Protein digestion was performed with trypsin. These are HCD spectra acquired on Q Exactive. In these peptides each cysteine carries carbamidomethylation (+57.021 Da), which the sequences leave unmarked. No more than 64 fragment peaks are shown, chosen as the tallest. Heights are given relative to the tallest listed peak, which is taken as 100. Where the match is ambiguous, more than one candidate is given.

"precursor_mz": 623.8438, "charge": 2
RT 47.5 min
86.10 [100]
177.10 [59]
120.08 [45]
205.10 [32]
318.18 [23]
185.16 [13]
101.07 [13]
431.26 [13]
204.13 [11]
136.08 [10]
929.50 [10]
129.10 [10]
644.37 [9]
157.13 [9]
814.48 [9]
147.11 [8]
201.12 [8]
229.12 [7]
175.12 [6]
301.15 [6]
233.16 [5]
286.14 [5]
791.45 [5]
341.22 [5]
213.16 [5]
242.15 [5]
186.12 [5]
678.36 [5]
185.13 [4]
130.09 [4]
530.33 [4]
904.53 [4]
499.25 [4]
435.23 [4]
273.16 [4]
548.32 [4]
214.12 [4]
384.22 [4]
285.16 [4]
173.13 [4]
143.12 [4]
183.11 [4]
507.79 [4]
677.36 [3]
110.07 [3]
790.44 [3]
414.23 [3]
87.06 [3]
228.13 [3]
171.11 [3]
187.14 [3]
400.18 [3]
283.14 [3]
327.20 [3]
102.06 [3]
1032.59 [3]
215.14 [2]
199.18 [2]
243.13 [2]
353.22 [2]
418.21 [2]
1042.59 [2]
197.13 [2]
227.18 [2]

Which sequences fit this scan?
GFLDGLNVINGK
ID confidence: high, 99%
Next best: n/a

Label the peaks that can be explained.
147.11 = y1+ | 204.13 = y2+ | 431.26 = y4+ | 530.33 = y5+ | 644.37 = y6+ | 814.48 = y8+ | 1042.59 = y10+ | 205.10 = b2+ | 318.18 = b3+ | 929.50 = b9+ | 129.10 = y1-H2O+ | 130.09 = y1-NH3+ | 186.12 = y2-H2O+ | 301.15 = y3-NH3+ | 414.23 = y4-NH3+ | 177.10 = a2+ | 143.12 = internal-GL-CO | 171.11 = internal-GL | 201.12 = internal-LD-CO | 214.12 = internal-NV | 228.13 = internal-LN | 229.12 = internal-LD | 285.16 = internal-GLN | 286.14 = internal-LDG | 327.20 = internal-LNV | 384.22 = internal-GLNV | 400.18 = internal-DGLN | 86.10 = Imm-L/I | 87.06 = Imm-N | 120.08 = Imm-F
Probably co-isolated: VLQLLELPYR/2 at m/z 622.38, with 175.12 = y1+ | 213.16 = b2+ | 341.22 = b3+ | 435.23 = y3+ | 548.32 = y4+ | 677.36 = y5+ | 790.44 = y6+